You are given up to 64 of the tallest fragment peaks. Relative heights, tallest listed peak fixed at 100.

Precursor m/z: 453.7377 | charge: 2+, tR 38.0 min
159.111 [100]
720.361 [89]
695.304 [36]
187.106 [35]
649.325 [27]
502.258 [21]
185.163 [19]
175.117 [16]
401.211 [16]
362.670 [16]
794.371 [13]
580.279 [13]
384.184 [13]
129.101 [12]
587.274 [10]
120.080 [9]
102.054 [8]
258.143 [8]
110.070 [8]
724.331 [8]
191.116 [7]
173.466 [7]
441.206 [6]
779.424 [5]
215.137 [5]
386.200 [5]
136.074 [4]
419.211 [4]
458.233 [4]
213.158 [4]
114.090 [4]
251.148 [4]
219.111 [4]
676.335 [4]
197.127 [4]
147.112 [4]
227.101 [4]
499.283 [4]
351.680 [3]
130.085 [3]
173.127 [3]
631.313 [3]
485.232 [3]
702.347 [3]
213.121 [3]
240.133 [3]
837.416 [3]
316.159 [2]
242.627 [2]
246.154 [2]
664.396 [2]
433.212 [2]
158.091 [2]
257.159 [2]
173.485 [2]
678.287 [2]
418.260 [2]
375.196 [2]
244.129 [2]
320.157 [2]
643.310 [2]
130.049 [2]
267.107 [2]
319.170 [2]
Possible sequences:
1) SVAFTPER (99%)
PTMs: none
Elemental formula: C40H63N11O13
Monoisotopic mass: 905.4607 Da
Matched intensity: 61%
Backbone bonds with an ion: 5 of 7
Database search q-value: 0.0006
Species: Labeo rohita
Observed mass: 905.461 Da
Order not shown by the fragments: S1-V2, P6-E7
Peak labels: immonium E (102.05), immonium F (120.08), y1-NH3 (158.09), a2 (159.11), y1 (175.12), b2 (187.11), int AF-CO (191.12), int AF (219.11), int PE (227.10), b3-H2O (240.13), y4-H2O^2+ (242.63), b3 (258.14), y5-H2O^2+ (316.16), int AFT (320.16), y6-H2O^2+ (351.68), y3-NH3 (384.18), y3 (401.21), y4-NH3 (485.23), y4 (502.26), y5-H2O (631.31), y5 (649.33), y6-H2O (702.35), y6 (720.36)

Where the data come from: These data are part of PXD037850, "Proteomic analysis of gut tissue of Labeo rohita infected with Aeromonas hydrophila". The sample under study is from Labeo rohita. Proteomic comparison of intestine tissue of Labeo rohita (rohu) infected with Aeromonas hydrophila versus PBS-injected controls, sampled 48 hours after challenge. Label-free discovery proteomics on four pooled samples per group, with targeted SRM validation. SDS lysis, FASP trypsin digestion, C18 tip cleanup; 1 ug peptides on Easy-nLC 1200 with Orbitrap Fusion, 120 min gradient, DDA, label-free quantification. The sample: material: intestine tissue; treatment: vehicle (PBS injection); time: 48 hours post infection. Enzyme: trypsin. Note that the data were acquired on Orbitrap Fusion with HCD fragmentation.